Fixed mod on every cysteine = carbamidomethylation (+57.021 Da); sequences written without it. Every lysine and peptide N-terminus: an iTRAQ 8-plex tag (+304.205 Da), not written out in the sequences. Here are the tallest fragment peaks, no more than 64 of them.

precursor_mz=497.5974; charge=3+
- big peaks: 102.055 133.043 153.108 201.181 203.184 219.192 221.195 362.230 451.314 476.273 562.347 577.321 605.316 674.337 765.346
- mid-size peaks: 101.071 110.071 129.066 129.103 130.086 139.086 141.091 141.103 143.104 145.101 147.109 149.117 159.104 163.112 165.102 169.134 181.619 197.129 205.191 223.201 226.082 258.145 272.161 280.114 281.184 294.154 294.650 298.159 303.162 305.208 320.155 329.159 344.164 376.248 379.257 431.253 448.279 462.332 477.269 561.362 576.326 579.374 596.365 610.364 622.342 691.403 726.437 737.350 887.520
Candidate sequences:
#1 GNECFQK	99%
Modifications: only the fixed ones; Chemical formula: C50[13C]14H103N17[15N]2O19S; Theoretical neutral mass: 1489.7809 Da; Precursor error: -7.0 ppm; Share of listed intensity explained: 48%; Bond coverage: 6 of 6; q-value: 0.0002; Observed mass: 1489.770 Da; Residues the ladder does not order: none
Explained peaks: 451.314 = y1 | 579.374 = y2 | 726.437 = y3 | 362.230 = b1 | 476.273 = b2 | 605.316 = b3 | 765.346 = b4 | 561.362 = y2-H2O | 562.347 = y2-NH3 | 448.279 = a2 | 577.321 = a3 | 737.350 = a4 | 101.071 = immonium Q | 102.055 = immonium E | 133.043 = immonium C(cam) | 305.208 = intact tag

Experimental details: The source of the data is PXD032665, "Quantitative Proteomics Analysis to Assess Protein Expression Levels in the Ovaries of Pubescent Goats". Species sampled: Capra hircus. Recorded for this sample: strain: Anhui white goat; material: ovary; itraq mix: prepubertal and pubertal ovaries. Digested with trypsin. The instrument was Q Exactive HF.